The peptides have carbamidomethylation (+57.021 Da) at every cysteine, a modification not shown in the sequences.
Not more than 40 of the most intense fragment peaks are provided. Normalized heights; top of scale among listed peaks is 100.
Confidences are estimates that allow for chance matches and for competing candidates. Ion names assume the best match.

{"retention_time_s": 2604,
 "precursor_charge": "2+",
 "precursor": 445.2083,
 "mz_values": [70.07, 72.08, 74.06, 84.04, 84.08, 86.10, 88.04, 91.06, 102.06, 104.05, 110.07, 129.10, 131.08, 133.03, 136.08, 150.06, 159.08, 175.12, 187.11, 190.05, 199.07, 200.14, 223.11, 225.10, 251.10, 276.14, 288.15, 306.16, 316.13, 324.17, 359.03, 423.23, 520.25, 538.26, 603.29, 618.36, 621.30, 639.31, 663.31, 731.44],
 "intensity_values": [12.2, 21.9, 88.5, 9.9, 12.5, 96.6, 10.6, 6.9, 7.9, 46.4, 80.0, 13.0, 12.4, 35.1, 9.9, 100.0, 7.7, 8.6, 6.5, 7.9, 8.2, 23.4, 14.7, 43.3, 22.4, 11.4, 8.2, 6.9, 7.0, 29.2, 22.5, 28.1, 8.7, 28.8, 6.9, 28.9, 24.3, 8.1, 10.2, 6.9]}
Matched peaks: y_1 (150.06) | y_2 (251.10) | b_2 (225.10) | b_3 (324.17) | b_4 (423.23) | b_5 (538.26) | b_6 (639.31) | b_3-H2O (306.16) | b_5-H2O (520.25) | b_6-H2O (621.30) | int. SV (187.11) | immonium V (72.08) | immonium T (74.06) | immonium D (88.04) | immonium M (104.05) | immonium H (110.07)
ID: HSVVDTTM (confident)
Molecular formula: C36H60N10O14S | Calculated mass: 888.4011 Da | Error: +1.0 ppm | Bonds covered: 6 of 7 | Protein: Uncharacterized protein (MEDL_41114, A0A8S3TCP7) | Protein positions: 296-303 | Taxon: Mytilus edulis | Measured neutral mass: 888.402 Da | Residues whose order the peaks leave open: H1-S2

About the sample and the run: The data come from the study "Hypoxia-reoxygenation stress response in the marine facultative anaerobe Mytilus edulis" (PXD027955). Biological source: Mytilus edulis. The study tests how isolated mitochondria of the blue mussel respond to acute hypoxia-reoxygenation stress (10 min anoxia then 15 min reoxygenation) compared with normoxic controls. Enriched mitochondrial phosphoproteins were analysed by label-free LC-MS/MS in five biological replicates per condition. Recorded for this sample: material: digestive gland mitochondria; extract: phosphoprotein enrichment; treatment: hypoxia-reoxygenation (10 min anoxia, 15 min reoxygenation). The digest was prepared with trypsin. The peptides were measured on Q Exactive.